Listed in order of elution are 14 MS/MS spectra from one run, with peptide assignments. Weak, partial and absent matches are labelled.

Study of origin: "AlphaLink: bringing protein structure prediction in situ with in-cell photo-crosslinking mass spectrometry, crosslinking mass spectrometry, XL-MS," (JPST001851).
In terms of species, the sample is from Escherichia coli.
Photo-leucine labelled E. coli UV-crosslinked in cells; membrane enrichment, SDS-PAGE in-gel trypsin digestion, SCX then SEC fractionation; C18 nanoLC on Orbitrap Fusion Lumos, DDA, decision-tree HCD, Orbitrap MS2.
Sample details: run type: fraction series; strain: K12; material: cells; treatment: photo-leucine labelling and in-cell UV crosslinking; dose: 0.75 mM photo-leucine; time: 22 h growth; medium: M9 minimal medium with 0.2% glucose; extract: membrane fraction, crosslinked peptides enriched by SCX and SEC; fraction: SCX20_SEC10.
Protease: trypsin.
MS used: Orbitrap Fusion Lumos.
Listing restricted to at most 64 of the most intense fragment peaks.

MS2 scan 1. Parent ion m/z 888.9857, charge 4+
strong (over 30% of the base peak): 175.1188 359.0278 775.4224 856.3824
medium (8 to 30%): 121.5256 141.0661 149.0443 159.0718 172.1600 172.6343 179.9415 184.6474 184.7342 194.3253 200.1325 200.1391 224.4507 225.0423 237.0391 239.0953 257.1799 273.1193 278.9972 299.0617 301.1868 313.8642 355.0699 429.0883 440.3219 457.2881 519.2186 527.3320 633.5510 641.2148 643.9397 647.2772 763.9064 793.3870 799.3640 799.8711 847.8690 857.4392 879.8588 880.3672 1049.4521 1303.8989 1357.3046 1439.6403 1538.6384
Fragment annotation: no assignments
Ranked matches: no reliable match
Measured neutral mass: 3551.914 Da

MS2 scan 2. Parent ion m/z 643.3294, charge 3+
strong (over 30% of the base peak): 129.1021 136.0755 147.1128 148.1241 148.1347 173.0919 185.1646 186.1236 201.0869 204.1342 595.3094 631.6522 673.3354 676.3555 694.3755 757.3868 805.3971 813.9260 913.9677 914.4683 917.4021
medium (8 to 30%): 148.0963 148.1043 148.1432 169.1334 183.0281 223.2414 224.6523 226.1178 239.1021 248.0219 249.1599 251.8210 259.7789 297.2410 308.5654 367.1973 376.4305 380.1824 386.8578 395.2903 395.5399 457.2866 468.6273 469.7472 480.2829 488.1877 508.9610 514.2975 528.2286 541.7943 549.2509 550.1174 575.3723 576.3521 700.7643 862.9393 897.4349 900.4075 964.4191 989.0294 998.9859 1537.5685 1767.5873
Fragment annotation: no assignments
Ranked matches: unknown
Measured neutral mass: 1926.966 Da

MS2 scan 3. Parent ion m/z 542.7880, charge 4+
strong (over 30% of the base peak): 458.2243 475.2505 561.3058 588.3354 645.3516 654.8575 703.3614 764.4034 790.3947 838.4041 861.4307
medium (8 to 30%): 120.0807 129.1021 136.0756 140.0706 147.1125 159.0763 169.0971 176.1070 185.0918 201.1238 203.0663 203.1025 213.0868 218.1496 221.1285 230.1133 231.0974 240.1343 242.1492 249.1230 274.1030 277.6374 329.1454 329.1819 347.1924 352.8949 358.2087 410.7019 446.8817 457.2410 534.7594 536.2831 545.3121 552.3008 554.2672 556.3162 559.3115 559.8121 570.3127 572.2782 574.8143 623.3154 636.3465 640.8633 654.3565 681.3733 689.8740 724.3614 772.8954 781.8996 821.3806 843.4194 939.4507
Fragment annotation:
y1-H2O 129.1021
y1 147.1125
int. AS 159.0763
int. PA 169.0971
y2-NH3 201.1238
int. SD 203.0663
a2 203.1025
b2-H2O 213.0868
y2 218.1496
int. GAT 230.1133
b2 231.0974
int. PAA 240.1343
int. IQ 242.1492
int. ASD 274.1030
b5-H2O++ 277.6374
int. QEA 329.1454
y3-H2O 329.1819
y3 347.1924
int. KGAT 358.2087
y4-H2O 457.2410
y4-NH3 458.2243
y4 475.2505
b5-H2O 554.2672
b11-H2O++ 561.3058
b11++ 570.3127
b5 572.2782
y5 588.3354
b13-H2O++ 645.3516
b13++ 654.3565
b13++ isotope 654.8575
b14++ 689.8740
y6 703.3614
b7-H2O 764.4034
b16-H2O++ 781.8996
y7 790.3947
y8-H2O 843.4194
y8 861.4307
Ranked matches:
1. ETANRPLKGATPAASDIQEAK [0.99]
PTMs: none | Calculated monoisotopic mass: 2167.1233 Da | Matched intensity: 67% | Bond coverage: 11 of 20 | From protein: Proline/betaine transporter (proP, P0C0L8) | Measured neutral mass: 2167.123 Da

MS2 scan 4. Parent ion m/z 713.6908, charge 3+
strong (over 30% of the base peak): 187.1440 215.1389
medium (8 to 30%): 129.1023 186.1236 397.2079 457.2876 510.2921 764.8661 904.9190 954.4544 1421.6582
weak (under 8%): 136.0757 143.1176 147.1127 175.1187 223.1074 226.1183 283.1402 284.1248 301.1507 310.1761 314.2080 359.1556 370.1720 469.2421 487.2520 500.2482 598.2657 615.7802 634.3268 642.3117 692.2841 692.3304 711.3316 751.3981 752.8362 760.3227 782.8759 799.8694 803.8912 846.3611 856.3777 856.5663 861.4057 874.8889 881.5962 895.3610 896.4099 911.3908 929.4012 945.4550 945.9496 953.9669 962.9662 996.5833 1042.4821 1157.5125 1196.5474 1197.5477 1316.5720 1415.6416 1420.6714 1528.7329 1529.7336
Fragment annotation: no assignments
Ranked matches: no reliable match
Measured neutral mass: 2138.051 Da

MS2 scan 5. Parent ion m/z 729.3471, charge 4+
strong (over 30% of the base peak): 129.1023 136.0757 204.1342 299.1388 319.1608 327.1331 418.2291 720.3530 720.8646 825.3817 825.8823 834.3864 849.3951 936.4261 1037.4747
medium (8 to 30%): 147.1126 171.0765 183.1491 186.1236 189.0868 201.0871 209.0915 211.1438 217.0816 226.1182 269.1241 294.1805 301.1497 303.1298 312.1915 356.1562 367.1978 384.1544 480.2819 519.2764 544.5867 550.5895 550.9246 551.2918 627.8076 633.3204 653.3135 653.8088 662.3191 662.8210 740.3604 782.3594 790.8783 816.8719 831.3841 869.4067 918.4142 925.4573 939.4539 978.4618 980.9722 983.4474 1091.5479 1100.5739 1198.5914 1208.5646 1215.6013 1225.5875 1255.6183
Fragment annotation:
y1-H2O 129.1023
immonium Y 136.0757
y1 147.1126
int. TS-H2O 171.0765
int. PI-CO 183.1491
y2-H2O 186.1236
int. TS 189.0868
y2 204.1342
int. PI 211.1438
int. SE 217.0816
int. NPG 269.1241
int. PIT-H2O 294.1805
a2 299.1388
y3-H2O 301.1497
int. SNT 303.1298
int. PIT 312.1915
y3 319.1608
b2 327.1331
a3 356.1562
b3 384.1544
y4 418.2291
y5 519.2764
y6 633.3204
b11-NH3++ 653.3135
y7 720.3530
b6 740.3604
b14-NH3++ 782.3594
b15-H2O++ 825.3817
b15-H2O++ isotope 825.8823
y8-H2O 831.3841
b15++ 834.3864
y8 849.3951
b7 869.4067
y9-H2O 918.4142
y9 936.4261
b17++ 939.4539
b18-H2O++ 980.9722
b8 983.4474
y10 1037.4747
b10-NH3 1208.5646
b10 1225.5875
Ranked matches:
1. YYGEKVENKNPGNSSPITSESNTVDGK [0.99]
PTMs: none | Calculated monoisotopic mass: 2913.3628 Da | Matched intensity: 77% | Bond coverage: 17 of 26 | From protein: Colicin I receptor (cirA, P17315) | Measured neutral mass: 2913.359 Da

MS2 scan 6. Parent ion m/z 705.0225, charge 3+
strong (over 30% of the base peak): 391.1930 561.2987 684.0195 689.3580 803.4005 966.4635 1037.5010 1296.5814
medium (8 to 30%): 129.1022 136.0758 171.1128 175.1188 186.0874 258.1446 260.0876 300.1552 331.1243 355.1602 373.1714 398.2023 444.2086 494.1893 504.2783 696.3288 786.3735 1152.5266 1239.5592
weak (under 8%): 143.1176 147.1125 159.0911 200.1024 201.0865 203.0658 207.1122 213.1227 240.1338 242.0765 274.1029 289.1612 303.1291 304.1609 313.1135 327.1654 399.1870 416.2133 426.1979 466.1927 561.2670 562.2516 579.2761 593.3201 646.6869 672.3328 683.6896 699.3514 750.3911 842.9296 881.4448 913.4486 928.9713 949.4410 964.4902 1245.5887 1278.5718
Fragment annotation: no assignments
Ranked matches: no peptide assigned
Measured neutral mass: 2112.046 Da

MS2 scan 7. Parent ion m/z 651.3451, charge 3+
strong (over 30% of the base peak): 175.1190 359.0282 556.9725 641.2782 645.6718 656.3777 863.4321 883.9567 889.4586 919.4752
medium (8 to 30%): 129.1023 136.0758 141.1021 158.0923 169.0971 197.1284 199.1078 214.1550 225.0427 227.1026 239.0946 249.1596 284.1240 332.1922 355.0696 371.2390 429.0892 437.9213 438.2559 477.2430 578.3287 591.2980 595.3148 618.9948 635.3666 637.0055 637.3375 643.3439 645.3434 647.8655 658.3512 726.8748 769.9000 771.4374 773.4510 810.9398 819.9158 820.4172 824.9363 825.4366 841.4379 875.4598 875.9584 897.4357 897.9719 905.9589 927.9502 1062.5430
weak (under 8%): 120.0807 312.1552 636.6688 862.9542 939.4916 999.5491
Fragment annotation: no assignments
Ranked matches: no confident match
Measured neutral mass: 1951.013 Da

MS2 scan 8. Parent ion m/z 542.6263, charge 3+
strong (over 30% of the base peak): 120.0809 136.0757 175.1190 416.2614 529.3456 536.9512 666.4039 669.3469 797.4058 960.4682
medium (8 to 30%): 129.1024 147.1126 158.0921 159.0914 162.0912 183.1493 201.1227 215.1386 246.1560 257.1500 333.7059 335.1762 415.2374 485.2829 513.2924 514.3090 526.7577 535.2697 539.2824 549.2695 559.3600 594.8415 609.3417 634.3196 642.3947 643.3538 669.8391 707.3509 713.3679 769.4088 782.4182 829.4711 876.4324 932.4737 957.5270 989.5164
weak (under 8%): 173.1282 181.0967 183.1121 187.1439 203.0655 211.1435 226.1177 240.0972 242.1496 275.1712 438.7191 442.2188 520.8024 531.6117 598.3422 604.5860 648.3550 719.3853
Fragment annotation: no assignments
Ranked matches: no reliable match
Measured neutral mass: 1624.857 Da

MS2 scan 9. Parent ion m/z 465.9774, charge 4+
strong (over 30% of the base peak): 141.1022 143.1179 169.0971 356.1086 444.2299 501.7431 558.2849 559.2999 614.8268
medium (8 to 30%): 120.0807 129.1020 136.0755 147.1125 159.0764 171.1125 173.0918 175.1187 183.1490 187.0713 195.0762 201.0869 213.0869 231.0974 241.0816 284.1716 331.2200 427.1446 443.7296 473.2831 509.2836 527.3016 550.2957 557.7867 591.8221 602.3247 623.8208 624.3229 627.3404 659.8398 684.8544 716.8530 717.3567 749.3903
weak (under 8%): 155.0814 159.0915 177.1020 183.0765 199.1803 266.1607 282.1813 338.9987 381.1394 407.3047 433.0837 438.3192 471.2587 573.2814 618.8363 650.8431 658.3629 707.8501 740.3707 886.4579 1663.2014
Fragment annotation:
immonium F 120.0807
y1-H2O 129.1020
a2 143.1179
y1 147.1125
b2 171.1125
y2-H2O 266.1607
y2 284.1716
y5-CH4SO 509.2836
y10-CH4SO++ 527.3016
y10++ 559.2999
y5 573.2814
y11-CH4SO++ 591.8221
y11++ 623.8208
y11++ isotope 624.3229
y13-CH4SO++ 684.8544
y13-H2O++ 707.8501
y13++ 716.8530
y13++ isotope 717.3567
Ranked matches:
1. GLEEDAEGLRAFAAM[Oxidation]HK [0.90]
PTMs: oxidation on M15 | Calculated monoisotopic mass: 1859.8836 Da | Matched intensity: 36% | Bond coverage: 7 of 16 | From protein: Aspartate aminotransferase (aspC, P00509) | Measured neutral mass: 1859.880 Da

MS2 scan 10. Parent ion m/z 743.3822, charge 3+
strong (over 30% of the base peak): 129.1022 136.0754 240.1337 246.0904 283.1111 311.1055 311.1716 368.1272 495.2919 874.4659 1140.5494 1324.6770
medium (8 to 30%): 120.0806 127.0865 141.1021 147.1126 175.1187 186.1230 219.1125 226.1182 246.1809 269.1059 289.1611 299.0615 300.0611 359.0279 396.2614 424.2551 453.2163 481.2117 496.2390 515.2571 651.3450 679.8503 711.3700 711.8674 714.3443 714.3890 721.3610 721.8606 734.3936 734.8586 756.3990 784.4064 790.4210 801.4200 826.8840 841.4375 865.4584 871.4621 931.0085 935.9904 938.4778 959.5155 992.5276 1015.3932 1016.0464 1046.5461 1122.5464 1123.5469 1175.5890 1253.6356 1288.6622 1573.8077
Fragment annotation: no assignments
Ranked matches: unidentified
Measured neutral mass: 2227.125 Da

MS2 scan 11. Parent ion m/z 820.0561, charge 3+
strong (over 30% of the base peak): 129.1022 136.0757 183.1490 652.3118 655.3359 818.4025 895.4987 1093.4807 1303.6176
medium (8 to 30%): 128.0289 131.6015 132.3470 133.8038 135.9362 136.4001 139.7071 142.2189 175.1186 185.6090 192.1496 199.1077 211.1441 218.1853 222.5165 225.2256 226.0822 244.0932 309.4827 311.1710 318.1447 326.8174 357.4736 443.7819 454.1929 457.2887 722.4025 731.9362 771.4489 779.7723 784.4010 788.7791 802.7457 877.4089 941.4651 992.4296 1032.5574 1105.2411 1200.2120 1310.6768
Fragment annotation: no assignments
Ranked matches: unknown
Measured neutral mass: 2457.146 Da

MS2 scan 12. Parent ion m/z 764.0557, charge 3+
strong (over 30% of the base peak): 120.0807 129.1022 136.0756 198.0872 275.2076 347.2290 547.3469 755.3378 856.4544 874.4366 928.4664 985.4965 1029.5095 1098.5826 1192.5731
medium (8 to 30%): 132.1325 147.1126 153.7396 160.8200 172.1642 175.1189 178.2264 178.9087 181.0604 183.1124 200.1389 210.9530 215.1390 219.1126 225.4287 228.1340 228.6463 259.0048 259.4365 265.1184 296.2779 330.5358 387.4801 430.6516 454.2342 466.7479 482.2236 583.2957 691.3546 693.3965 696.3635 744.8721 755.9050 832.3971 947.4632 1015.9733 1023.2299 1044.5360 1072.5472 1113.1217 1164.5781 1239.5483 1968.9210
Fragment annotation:
immonium F 120.0807
y1-H2O 129.1022
immonium Y 136.0756
y1 147.1126
y2 275.2076
y6 693.3965
y7 856.4544
y14++ 874.4366
b8 928.4664
y8 985.4965
b9 1029.5095
y9 1098.5826
a10 1164.5781
b10 1192.5731
Ranked matches:
1. FGPQIRNDTYLEYEAFAKK [0.99]
PTMs: none | Calculated monoisotopic mass: 2289.1430 Da | Matched intensity: 42% | Bond coverage: 9 of 18 | From protein: Nucleoside-specific channel-forming protein Tsx (tsx, P0A928) | Measured neutral mass: 2289.145 Da

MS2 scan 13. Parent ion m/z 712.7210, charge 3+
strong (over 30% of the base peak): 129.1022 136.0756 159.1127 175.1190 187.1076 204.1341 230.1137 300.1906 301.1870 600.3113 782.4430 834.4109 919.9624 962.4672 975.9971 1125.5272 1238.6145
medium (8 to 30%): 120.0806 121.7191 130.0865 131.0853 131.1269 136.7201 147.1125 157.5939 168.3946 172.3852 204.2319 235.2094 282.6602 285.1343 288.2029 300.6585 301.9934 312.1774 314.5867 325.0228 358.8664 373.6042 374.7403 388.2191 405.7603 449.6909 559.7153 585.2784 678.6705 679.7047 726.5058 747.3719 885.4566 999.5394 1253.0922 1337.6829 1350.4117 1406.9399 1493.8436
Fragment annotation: no assignments
Ranked matches: unknown
Measured neutral mass: 2135.141 Da
Seems to contain ions of: SVIAEDGKVLYQSFPQAER [z=3] - y1 175.1190, b2 187.1076, b3 300.1906, y5 600.3113, y7 834.4109, y8 962.4672, y9 1125.5272, y10 1238.6145, y11 1337.6829

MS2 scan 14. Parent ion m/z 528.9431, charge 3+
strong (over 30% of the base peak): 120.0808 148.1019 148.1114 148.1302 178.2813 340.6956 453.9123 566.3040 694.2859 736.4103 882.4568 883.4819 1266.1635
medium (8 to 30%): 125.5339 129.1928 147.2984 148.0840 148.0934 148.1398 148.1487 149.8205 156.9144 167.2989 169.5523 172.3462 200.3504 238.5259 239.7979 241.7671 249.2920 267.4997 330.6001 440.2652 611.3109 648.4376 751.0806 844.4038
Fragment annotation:
immonium F 120.0808
y5 566.3040
y7 736.4103
y8 883.4819
Ranked matches:
1. MDTLAGIFGIGQHPK [0.60]
Measured neutral mass: 1583.807 Da